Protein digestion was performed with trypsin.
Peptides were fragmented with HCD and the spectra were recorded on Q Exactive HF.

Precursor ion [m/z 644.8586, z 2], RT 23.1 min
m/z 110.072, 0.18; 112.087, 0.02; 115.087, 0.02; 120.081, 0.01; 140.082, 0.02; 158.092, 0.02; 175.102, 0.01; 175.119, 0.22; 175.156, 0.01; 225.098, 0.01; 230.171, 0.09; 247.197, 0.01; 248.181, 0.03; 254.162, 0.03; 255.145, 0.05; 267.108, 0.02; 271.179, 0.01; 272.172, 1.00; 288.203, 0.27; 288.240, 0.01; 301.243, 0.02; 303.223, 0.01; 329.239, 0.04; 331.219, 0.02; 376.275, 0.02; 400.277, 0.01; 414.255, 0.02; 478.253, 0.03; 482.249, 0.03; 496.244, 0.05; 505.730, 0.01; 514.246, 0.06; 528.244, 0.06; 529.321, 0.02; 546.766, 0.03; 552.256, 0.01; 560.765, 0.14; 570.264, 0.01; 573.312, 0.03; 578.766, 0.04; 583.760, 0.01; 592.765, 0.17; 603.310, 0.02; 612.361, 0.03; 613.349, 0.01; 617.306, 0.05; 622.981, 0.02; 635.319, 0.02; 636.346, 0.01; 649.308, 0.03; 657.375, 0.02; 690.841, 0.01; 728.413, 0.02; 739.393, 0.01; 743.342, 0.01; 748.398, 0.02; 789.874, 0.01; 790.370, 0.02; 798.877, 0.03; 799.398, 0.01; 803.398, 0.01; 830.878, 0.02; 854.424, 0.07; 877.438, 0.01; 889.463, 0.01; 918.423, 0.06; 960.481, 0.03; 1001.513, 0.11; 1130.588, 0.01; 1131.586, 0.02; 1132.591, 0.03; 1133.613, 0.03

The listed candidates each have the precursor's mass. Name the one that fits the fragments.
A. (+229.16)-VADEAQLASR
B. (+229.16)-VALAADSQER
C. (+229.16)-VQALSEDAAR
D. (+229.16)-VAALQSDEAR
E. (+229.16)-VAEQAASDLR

E, which is (+229.16)-VAEQAASDLR. Compare the matched b and y ions: 4 for A, 4 for B, 3 for C, 4 for D and 9 for E.

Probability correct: 99%
Fragment ions:
- immonium R-NH3, 112.087
- y1-NH3, 158.092
- y1, 175.119
- whole tag, 230.171
- y2-NH3, 271.179
- y2, 288.203
- a1, 301.243
- b1, 329.239
- b2, 400.277
- b3, 529.321
- precursor-NH3++, 636.346
- b4, 657.375
- b5, 728.413
- y9, 960.481
- b8, 1001.513